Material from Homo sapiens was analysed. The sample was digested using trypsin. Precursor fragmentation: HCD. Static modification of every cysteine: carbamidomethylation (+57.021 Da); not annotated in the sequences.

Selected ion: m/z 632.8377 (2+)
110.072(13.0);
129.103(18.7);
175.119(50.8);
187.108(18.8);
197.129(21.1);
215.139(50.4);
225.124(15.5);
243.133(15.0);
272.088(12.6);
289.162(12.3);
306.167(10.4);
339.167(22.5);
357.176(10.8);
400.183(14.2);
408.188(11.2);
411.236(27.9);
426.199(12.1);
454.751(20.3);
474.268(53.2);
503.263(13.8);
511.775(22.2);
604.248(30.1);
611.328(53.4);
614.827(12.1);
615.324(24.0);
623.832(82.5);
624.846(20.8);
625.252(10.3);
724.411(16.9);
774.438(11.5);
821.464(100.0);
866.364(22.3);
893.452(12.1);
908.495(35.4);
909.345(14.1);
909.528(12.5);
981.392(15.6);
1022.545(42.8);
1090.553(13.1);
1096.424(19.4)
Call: Q[+0.9840]LNSPLHGLER, almost certain
PTMs: deamidation on Q1
Theoretical neutral mass: 1263.6571 Da
Share of listed intensity explained: 68%
Bonds covered: 7 of 10
Species: Homo sapiens
Precursor neutral mass: 1263.661 Da
Ions assigned: [(175.119, "y1"), (474.268, "y4"), (611.328, "y5"), (306.167, "y5^2"), (724.411, "y6"), (821.464, "y7"), (411.236, "y7^2"), (908.495, "y8"), (454.751, "y8^2"), (1022.545, "y9"), (511.775, "y9^2"), (243.133, "b2"), (357.176, "b3"), (1090.553, "b10"), (503.263, "y9-NH3^2"), (225.124, "b2-H2O"), (339.167, "b3-H2O"), (426.199, "b4-H2O"), (215.139, "a2"), (623.832, "precursor-H2O^2"), (110.072, "H immonium")]